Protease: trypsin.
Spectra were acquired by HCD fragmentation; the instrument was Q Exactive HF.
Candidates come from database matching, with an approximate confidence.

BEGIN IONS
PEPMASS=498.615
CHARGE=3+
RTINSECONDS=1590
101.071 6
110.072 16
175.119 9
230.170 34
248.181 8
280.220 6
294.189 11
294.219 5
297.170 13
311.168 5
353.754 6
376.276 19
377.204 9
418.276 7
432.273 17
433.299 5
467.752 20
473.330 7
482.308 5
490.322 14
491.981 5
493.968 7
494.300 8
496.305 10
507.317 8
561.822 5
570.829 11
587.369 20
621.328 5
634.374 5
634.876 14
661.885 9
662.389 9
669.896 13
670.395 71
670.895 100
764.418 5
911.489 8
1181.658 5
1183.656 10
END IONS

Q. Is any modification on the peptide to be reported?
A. Yes, it bears a TMT 6/10/11-plex tag on the N-terminus, oxidation on M1 and a TMT 6/10/11-plex tag on K10.

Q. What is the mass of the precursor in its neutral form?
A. Taking the proton mass 1.00728 off the m/z and then multiplying by 3 gives 1492.823 Da.

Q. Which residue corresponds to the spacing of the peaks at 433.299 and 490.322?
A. Taking the difference yields 57.023, in agreement with glycine (G), residue mass 57.021.

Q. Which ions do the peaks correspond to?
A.
m/z 101.071: immonium Q
m/z 230.170: intact tag
m/z 294.189: y4^2
m/z 376.276: y1
m/z 377.204: b1
m/z 433.299: y2
m/z 490.322: y3
m/z 587.369: y4
m/z 621.328: b3

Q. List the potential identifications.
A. {"[TMT6plex]-M[Oxidation]PFQASPGGK[TMT6plex]": 0.99}

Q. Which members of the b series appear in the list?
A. b1 and b3.